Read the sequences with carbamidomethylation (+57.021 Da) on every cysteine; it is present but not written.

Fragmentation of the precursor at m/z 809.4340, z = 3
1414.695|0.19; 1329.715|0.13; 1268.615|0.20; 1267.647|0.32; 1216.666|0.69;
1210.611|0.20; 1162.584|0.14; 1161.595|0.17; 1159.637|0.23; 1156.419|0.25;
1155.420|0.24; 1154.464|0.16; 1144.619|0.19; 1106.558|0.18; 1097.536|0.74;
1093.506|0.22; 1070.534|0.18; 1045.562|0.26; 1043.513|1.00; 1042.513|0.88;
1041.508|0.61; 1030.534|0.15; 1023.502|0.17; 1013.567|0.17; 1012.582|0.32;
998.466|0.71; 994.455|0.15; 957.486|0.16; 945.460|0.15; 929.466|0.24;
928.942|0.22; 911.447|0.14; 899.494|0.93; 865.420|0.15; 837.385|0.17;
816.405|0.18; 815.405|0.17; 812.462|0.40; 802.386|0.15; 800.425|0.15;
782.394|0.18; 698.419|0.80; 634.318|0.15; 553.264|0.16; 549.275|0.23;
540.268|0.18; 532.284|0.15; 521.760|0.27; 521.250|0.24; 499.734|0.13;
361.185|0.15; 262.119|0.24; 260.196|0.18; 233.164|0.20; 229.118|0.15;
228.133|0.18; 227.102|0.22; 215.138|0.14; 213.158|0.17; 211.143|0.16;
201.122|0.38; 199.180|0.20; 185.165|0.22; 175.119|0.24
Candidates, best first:
* WRDPNLSEVIGFLSNPNNIIK, probability 99%
PTMs: none
Elemental formula: C110H172N30O32
Calculated mass: 2425.2754 Da
Precursor error: +2.0 ppm
Intensity explained: 38%
Observed mass: 2425.280 Da
Peak labels: 260.196: y2 | 698.419: y6 | 812.462: y7 | 899.494: y8 | 1012.582: y9 | 1159.637: y10 | 1216.666: y11 | 782.394: b6 | 998.466: b8 | 499.734: b8(2+) | 1097.536: b9 | 549.275: b9(2+) | 1210.611: b10 | 1267.647: b11 | 634.318: b11(2+) | 1414.695: b12 | 540.268: b9-H2O(2+)

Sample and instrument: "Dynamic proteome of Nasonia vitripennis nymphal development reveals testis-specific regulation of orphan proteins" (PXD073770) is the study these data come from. Origin (species): Nasonia vitripennis. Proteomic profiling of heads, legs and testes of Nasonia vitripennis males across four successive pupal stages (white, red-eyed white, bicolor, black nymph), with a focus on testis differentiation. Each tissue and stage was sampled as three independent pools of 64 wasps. Protease used: trypsin. The peptides were measured on Q Exactive HF.